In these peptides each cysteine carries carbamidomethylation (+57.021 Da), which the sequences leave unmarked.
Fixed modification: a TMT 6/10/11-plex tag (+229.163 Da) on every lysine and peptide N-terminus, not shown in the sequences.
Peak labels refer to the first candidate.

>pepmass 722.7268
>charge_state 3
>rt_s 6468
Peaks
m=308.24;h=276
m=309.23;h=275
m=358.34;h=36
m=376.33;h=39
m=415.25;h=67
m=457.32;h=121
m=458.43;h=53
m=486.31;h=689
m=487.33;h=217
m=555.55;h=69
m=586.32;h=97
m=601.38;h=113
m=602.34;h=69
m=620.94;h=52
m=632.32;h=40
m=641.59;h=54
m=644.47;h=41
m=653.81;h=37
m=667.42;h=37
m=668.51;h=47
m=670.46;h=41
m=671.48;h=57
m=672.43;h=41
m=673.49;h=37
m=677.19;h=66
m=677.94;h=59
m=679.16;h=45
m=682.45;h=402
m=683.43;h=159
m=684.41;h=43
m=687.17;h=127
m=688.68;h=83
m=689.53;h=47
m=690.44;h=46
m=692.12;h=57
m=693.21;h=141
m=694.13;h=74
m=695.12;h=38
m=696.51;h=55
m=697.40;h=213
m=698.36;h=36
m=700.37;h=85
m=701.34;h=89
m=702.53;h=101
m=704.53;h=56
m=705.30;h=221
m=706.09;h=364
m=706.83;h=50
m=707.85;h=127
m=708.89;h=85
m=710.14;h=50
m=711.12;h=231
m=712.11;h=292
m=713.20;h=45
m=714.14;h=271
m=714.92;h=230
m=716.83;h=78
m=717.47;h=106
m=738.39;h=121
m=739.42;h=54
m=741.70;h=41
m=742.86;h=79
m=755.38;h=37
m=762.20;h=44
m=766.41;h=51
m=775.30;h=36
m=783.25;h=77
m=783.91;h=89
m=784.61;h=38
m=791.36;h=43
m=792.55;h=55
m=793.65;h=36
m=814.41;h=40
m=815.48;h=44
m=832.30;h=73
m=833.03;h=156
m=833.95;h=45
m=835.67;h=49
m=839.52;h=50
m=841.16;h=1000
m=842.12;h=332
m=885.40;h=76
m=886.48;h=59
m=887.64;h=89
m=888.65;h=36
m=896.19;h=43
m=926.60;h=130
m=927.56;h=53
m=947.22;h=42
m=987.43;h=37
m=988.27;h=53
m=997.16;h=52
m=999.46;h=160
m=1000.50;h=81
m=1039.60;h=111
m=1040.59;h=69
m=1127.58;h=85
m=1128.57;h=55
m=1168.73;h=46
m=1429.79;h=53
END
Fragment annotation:
| m/z | ion |
|---|---|
| 486.31 | y4 |
| 601.38 | y5 +D |
| 738.39 | y6 +H |
| 885.40 | y7 +F |
| 999.46 | y8 +N |
| 1127.58 | y9 +Q |
| 620.94 | y10++ +L |
| 742.86 | y12++ +PF |
| 457.32 | b2 +LN |
| 682.45 | b4 +PQ |
| 926.60 | b6 +PF |
| 1039.60 | b7 +L |
| 783.91 | b11++ |
| 841.16 | b12++ +D |
| 706.09 | b10-H2O++ |
| 487.33 | y4 isotope |
| 683.43 | b4 isotope |
| 739.42 | y6 isotope |
| 927.56 | b6 isotope |
| 1000.50 | y8 isotope |
| 1040.59 | b7 isotope |
| 1128.57 | y9 isotope |
Peptide matches:
- LNPQPFLQNFHDPLTR [99%]
Mods: only the fixed ones
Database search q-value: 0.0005
Protein: Probable ribonuclease ZC3H12C (ZC3H12C, Q9C0D7)

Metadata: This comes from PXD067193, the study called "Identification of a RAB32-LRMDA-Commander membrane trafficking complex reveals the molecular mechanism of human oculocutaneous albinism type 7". Organism: Homo sapiens. Conditions of this sample: material: GFP-trap pulldown from cultured cells; treatment: GFP-trap pull-down; method: TMT 10plex, high-pH fractionated, SPS-MS3, Proteome Discoverer result file. Digestion enzyme: trypsin. The experiment used CID for fragmentation. Fragment tolerance: 0.5 m/z.